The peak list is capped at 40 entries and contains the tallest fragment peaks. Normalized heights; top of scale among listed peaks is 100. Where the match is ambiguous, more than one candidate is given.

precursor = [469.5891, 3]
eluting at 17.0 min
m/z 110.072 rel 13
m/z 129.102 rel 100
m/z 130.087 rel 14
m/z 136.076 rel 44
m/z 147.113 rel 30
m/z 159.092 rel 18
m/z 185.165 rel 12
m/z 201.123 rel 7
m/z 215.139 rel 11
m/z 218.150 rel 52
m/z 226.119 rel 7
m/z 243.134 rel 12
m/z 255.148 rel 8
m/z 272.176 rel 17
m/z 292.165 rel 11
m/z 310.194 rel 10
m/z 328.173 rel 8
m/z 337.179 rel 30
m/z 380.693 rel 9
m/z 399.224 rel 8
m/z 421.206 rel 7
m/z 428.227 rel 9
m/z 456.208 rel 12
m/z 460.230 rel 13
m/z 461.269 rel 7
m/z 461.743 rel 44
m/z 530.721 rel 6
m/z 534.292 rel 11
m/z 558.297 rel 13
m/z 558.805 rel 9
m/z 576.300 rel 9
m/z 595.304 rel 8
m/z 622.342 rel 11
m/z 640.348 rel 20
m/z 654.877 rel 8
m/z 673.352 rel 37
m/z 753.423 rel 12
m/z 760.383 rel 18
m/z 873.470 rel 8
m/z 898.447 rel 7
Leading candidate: YKELLSPDKDAK, very high
Mods: none
Theoretical neutral mass: 1405.7453 Da
Error: +0.1 ppm
Bond coverage: 10 of 11
Fragment assignments: y1-H2O = 129.102 | y1-NH3 = 130.087 | immonium Y = 136.076 | y1 = 147.113 | y2-NH3 = 201.123 | EL-CO internal = 215.139 | y2 = 218.150 | EL internal = 243.134 | b2 = 292.165 | y6-H2O²⁺ = 328.173 | y6²⁺ = 337.179 | y7²⁺ = 380.693 | b3 = 421.206 | y8-H2O²⁺ = 428.227 | PDKD internal = 456.208 | y4 = 461.269 | b4 = 534.292 | y10²⁺ = 558.297 | y5 = 576.300 | b10²⁺ = 595.304 | y11²⁺ = 622.342 | y6 = 673.352 | y7 = 760.383 | y8 = 873.470

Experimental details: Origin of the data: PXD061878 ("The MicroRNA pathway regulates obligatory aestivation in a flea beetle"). Derived from Psylliodes chrysocephalus. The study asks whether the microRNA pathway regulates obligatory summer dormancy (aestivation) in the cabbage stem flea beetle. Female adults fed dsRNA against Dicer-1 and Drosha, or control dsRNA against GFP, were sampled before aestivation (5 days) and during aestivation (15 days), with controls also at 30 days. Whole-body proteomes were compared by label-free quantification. Digested with trypsin. Run on Q Exactive, fragmented with HCD.